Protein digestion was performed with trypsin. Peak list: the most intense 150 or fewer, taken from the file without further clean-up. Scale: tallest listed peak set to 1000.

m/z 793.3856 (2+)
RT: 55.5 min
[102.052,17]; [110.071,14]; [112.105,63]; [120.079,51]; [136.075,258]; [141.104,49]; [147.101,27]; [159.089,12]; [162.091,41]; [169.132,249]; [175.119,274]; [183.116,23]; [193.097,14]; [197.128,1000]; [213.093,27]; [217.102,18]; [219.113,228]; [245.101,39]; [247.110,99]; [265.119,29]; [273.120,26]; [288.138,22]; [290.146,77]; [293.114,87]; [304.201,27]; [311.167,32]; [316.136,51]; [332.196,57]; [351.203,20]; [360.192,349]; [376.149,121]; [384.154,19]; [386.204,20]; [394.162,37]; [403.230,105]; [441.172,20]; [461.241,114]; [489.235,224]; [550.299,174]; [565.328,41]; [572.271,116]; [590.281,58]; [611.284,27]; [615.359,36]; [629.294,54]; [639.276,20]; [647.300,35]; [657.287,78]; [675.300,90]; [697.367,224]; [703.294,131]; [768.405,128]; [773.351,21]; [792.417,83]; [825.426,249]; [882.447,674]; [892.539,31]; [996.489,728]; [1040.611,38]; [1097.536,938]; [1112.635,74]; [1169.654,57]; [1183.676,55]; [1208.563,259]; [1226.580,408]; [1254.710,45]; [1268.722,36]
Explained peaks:
mz,ion
175.119,y1
290.146,y2
403.230,y3
550.299,y4
697.367,y5
768.405,y6
825.426,y7
882.447,y8
996.489,y9
1097.536,y10
1226.580,y11
197.128,b2
360.192,b3
489.235,b4
590.281,b5
273.120,y2-NH3
386.204,y3-NH3
1208.563,y11-H2O
572.271,b5-H2O
169.132,a2
332.196,a3
461.241,a4
219.113,int AF
265.119,int YE-CO
293.114,int YE
376.149,int YET-H2O
394.162,int YET
120.079,immonium F
136.075,immonium Y
Interpretation: (+26)-LGYETNGGAFFLDR
Estimated confidence: 90%
Mods: an acetaldehyde adduct on the N-terminus | Calculated monoisotopic mass: 1584.7573 Da | Error: -0.4 ppm | Order taken from the database: L1-G2